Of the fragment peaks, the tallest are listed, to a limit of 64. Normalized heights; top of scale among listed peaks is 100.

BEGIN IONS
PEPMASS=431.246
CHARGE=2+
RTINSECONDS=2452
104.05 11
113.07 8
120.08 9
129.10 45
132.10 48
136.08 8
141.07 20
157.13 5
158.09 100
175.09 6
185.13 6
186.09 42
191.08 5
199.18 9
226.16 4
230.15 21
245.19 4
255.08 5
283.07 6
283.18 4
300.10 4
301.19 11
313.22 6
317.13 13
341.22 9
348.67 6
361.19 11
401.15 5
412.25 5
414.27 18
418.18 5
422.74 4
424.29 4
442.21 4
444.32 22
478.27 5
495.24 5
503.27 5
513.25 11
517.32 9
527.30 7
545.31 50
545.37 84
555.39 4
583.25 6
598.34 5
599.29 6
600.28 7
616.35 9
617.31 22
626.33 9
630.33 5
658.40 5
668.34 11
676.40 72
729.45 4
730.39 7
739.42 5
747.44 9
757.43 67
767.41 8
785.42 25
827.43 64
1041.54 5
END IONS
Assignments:
* 132.10 = y1
* 245.19 = y2
* 444.32 = y4
* 545.37 = y5
* 676.40 = y6
* 747.44 = y7
* 186.09 = b2
* 317.13 = b3
* 418.18 = b4
* 617.31 = b6
* 730.39 = b7
* 658.40 = y6-H2O
* 300.10 = b3-NH3
* 401.15 = b4-NH3
* 599.29 = b6-H2O
* 600.28 = b6-NH3
* 158.09 = a2
* 422.74 = parent-NH3²⁺
* 157.13 = AL-CO internal
* 185.13 = AL internal
* 230.15 = TK internal
* 283.18 = TKA-H2O internal
* 301.19 = TKA internal
* 313.22 = KAL internal
* 361.19 = MTK internal
* 414.27 = TKAL internal
* 104.05 = imm(M)
Proposed peptide: NAMTKALL
Posterior probability: 99%
Monoisotopic mass: 860.4790 Da
Share of listed intensity explained: 54%
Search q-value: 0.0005
Protein: Stomatin-like protein 1 (STOML1, Q9UBI4)
Measured neutral mass: 860.477 Da
Residues the ladder does not order: K5-A6

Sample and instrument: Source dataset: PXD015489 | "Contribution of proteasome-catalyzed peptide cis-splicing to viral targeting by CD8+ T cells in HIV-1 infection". Sample from Homo sapiens. Conditions of this sample: strain: C8166; material: T cell line cells; treatment: uninfected; extract: HLA class I-bound peptides (W6/32 immunoprecipitation). The workflow contained no protease digestion step. Measurements were performed with Orbitrap Fusion Lumos as the instrument.